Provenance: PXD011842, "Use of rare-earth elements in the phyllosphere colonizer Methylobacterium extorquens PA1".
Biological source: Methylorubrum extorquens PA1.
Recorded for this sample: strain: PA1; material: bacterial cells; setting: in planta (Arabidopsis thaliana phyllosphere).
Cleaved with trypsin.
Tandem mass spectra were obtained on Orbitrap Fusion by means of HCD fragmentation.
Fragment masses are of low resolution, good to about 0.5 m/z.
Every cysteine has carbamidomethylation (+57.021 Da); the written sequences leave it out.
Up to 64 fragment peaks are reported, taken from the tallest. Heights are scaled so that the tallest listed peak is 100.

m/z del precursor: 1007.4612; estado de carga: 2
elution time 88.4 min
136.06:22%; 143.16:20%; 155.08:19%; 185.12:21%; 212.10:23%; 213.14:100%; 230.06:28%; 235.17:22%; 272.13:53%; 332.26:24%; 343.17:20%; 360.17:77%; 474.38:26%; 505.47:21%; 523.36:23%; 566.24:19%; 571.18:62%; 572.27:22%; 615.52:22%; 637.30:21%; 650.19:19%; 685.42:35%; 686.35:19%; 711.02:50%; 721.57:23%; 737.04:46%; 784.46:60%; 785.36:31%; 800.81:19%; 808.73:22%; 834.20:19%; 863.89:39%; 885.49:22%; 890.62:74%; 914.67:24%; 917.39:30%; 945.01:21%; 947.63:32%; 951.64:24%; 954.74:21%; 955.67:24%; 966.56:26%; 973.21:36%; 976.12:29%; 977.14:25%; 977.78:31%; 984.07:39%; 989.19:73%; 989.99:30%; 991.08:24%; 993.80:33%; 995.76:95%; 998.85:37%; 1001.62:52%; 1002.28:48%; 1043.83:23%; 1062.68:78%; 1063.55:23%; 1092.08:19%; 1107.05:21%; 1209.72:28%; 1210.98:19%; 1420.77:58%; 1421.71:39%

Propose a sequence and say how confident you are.
YAPDFPNFDYVNPMAPR, probability 0.99

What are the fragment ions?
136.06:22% none; 143.16:20% none; 155.08:19% none; 185.12:21% none; 212.10:23% none; 213.14:100% none; 230.06:28% none; 235.17:22% b2; 272.13:53% y2; 332.26:24% b3; 343.17:20% y3; 360.17:77% none; 474.38:26% y4; 505.47:21% none; 523.36:23% none; 566.24:19% a5; 571.18:62% y5; 572.27:22% y5 isotope; 615.52:22% none; 637.30:21% none; 650.19:19% none; 685.42:35% y6; 686.35:19% y6 isotope; 711.02:50% y12++; 721.57:23% none; 737.04:46% none; 784.46:60% y7; 785.36:31% y7 isotope; 800.81:19% none; 808.73:22% none; 834.20:19% none; 863.89:39% none; 885.49:22% none; 890.62:74% y15++; 914.67:24% none; 917.39:30% none; 945.01:21% none; 947.63:32% y8; 951.64:24% none; 954.74:21% none; 955.67:24% none; 966.56:26% none; 973.21:36% none; 976.12:29% none; 977.14:25% none; 977.78:31% none; 984.07:39% none; 989.19:73% none; 989.99:30% none; 991.08:24% none; 993.80:33% none; 995.76:95% none; 998.85:37% precursor-H2O++; 1001.62:52% none; 1002.28:48% none; 1043.83:23% none; 1062.68:78% y9; 1063.55:23% y9 isotope; 1092.08:19% none; 1107.05:21% none; 1209.72:28% y10; 1210.98:19% none; 1420.77:58% y12; 1421.71:39% y12 isotope

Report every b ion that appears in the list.
b2 and b3.

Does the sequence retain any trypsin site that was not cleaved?
No, none.

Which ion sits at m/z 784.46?
For m/z 784.46, the assignment is y7: the last 7 residues (VNPMAPR), charge 1+.